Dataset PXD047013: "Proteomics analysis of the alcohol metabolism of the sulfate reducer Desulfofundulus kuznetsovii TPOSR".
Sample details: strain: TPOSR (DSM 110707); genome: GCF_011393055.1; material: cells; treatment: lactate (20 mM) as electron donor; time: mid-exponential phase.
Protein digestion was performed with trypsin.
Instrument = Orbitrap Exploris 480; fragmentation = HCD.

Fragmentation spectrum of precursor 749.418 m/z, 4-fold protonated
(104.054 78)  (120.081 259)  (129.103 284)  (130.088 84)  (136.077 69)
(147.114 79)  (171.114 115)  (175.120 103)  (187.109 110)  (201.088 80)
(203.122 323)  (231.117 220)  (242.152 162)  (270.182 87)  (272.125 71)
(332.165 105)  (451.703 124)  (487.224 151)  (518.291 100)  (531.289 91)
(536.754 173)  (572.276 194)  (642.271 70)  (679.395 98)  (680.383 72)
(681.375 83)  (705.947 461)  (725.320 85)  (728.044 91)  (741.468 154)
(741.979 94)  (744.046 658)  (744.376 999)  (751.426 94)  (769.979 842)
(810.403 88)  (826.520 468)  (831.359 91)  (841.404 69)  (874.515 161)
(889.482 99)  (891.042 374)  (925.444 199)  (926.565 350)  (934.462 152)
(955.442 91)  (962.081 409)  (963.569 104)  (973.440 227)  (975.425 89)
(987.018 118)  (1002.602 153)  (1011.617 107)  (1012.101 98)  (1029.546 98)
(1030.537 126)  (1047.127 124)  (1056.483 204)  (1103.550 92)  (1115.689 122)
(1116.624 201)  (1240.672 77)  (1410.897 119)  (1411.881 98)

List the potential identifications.
MVTSPDEAAAVAAEIGAPVVIKSQVLSGKR
Est. probability: 99%

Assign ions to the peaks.
* 104.054 = immonium M
* 171.114 = internal AV
* 175.120 = y1
* 201.088 = internal EA
* 203.122 = a2
* 231.117 = b2
* 242.152 = internal AAV
* 272.125 = internal EAA
* 332.165 = b3
* 705.947 = y13(2+)
* 741.468 = y14(2+)
* 769.979 = y15(2+)
* 826.520 = y16(2+)
* 831.359 = b8
* 874.515 = y8
* 891.042 = y17(2+)
* 926.565 = y18(2+)
* 962.081 = y19(2+)
* 973.440 = b10
* 1002.602 = y9
* 1011.617 = y20(2+)
* 1047.127 = y21(2+)
* 1115.689 = y10
* 1410.897 = y13